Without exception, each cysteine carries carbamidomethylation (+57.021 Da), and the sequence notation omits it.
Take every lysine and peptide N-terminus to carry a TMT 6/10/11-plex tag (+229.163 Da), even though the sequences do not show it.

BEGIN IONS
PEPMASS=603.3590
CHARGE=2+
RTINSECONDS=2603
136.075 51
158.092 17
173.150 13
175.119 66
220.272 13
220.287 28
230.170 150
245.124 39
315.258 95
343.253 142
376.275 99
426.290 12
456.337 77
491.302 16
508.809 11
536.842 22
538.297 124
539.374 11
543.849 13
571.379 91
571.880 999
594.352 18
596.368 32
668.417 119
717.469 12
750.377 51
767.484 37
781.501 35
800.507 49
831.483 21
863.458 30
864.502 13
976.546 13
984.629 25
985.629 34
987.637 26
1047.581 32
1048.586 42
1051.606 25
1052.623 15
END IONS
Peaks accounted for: intact tag = 230.170 | b1 = 343.253 | y4 = 538.297 | b4 = 668.417 | a1 = 315.258 | b2 = 456.337 | y1 = 175.119 | y6 = 750.377 | immonium Y = 136.075 | y2-NH3 = 245.124 | b5 = 781.501 | y7 = 863.458 | parent-H2O++ = 594.352 | y1-NH3 = 158.092
Assignment: LLPDLYSR
Conf.: 99%
Chemical formula: C53[13C]4H93N12[15N]O15
Monoisotopic mass: 1204.7019 Da
Precursor error: +1.3 ppm
Explained intensity: 37%
Bonds covered: 5 of 7
Observed mass: 1204.703 Da
Residues whose order the peaks leave open: P3-D4, Y6-S7

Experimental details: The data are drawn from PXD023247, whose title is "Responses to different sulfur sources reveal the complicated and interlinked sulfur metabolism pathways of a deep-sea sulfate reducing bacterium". The sample originates from Oceanidesulfovibrio marinus. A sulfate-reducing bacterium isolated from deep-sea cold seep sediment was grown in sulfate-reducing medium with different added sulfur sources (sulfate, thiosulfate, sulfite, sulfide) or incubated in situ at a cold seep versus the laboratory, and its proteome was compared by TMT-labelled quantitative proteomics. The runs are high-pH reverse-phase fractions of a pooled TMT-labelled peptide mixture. Digested with trypsin. The instrument in this experiment was Q Exactive Plus; ions were fragmented by HCD.